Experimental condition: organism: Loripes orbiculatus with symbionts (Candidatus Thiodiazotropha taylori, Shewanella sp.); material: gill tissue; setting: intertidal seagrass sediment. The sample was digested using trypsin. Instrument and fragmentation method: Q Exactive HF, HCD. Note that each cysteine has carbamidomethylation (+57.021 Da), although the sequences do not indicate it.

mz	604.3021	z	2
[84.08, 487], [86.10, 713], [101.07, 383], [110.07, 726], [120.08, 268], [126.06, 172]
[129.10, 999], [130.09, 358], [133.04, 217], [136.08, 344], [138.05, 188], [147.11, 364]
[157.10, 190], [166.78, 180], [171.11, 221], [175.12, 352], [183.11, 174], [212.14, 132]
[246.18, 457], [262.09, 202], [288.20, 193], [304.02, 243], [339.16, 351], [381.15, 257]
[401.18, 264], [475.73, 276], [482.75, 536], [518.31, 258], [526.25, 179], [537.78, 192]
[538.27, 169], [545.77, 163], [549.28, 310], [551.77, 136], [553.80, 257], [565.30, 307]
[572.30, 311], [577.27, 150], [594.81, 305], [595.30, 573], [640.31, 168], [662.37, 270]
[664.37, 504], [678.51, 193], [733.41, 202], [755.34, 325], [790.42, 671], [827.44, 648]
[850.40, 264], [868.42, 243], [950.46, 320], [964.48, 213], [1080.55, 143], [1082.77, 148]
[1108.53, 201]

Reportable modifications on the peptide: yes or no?
No modification to report.

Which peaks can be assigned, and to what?
129.10 [a2], 86.10 [immonium L/I], 790.42 [y8], 595.30 [precursor-H2O++], 84.08 [immonium K-NH3], 246.18 [y2], 147.11 [y1], 130.09 [y1-NH3], 950.46 [y9], 549.28 [y5], 475.73 [y9++], 662.37 [y6], 133.04 [immonium C(cam)], 733.41 [y7], 1108.53 [y11], 157.10 [b2], 526.25 [y10++], 545.77 [y11-H2O++]

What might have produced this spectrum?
{"VGTCGAISTDVK": "99%"}

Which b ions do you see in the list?
b2.

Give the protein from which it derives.
Purine nucleoside phosphorylase DeoD-type (deoD_1, A0A379YNM3, Shewanella algae), residues 89 to 100; number of other genes with the same peptide: 1.